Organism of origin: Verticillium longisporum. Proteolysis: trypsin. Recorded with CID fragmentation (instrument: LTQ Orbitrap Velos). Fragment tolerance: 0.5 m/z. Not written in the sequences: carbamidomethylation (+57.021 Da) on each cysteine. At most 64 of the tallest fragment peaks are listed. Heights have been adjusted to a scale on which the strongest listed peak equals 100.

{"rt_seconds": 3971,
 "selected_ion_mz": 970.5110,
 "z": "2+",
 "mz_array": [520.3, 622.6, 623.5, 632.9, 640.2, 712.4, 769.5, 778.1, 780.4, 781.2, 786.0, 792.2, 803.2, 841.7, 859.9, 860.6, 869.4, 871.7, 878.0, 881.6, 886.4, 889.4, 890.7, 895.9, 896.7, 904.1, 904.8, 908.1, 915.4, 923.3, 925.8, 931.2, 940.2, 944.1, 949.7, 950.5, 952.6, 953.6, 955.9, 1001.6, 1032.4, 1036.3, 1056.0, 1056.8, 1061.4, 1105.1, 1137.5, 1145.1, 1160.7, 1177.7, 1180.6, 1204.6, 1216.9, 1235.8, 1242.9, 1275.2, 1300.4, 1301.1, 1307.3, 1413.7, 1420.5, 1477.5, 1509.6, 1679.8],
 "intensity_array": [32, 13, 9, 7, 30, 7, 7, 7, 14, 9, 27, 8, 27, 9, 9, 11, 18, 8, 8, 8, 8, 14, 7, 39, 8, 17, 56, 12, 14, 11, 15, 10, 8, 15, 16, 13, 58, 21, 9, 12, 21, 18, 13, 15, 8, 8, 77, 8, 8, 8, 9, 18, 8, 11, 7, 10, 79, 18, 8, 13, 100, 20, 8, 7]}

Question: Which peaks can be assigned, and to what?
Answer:
520.3 y5
780.4 y7 +FL
1036.3 y10 +GAQ
1137.5 y11 +T
1300.4 y12 +Y
1413.7 y13 +L
640.2 b6
803.2 b7 +Y
904.1 b8 +T
1032.4 b10 +GA
1160.7 b11 +Q
1307.3 b12 +F
1420.5 b13 +L
1477.5 b14 +G
1509.6 y14-17
886.4 b8-18

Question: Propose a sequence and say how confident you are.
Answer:
1. LANDLLYTGAQFLGPYAL (99%)

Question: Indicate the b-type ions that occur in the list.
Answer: b6, b7, b8, b10, b11, b12, b13 and b14.

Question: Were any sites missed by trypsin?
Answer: None.

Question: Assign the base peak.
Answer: Identity of m/z 1420.5: b13 - the first 13 residues (LANDLLYTGAQFL), charge 1+.